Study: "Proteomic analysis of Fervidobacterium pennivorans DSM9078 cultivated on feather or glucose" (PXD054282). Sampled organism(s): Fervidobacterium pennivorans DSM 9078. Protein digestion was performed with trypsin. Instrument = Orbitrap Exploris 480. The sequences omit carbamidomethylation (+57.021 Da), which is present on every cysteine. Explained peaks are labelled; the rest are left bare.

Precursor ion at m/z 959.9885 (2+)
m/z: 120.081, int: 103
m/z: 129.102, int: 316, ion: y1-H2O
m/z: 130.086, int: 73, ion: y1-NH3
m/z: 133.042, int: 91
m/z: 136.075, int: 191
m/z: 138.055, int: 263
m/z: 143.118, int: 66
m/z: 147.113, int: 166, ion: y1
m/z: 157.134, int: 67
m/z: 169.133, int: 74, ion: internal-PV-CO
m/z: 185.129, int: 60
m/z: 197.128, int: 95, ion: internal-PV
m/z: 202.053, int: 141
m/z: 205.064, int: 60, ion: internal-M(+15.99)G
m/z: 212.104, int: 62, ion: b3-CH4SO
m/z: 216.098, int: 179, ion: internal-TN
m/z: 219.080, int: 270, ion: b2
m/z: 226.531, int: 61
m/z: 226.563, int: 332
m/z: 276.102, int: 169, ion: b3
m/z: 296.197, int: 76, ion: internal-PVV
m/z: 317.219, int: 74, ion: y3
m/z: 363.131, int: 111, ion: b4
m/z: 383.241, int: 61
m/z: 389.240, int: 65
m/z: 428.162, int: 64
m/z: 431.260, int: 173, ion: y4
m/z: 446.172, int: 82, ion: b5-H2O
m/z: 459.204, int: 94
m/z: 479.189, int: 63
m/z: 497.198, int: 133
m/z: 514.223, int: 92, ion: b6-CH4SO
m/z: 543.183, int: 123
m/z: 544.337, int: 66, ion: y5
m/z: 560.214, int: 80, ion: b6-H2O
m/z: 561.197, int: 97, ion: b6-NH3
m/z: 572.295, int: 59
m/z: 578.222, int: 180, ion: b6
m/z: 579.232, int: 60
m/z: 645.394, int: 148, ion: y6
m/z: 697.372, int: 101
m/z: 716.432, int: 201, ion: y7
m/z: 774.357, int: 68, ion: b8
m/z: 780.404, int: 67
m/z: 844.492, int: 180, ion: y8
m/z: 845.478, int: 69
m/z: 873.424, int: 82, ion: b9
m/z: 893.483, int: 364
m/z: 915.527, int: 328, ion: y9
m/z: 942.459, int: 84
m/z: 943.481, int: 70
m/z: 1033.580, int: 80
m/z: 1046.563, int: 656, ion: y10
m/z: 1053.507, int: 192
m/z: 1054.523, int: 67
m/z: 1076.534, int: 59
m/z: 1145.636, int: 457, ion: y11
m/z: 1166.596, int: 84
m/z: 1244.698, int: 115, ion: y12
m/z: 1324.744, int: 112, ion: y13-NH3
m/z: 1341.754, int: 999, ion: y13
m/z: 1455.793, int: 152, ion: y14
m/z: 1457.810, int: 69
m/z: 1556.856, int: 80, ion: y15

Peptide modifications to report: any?
Yes, oxidation on M2.

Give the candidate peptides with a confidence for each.
#1 AM(+15.99)GSTNPVVMAQATINGIK (very strong)

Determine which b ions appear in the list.
b2, b3, b4, b6, b8 and b9.

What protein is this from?
Small ribosomal subunit protein uS5 (rpsE, H9UD80), residues 131 to 149.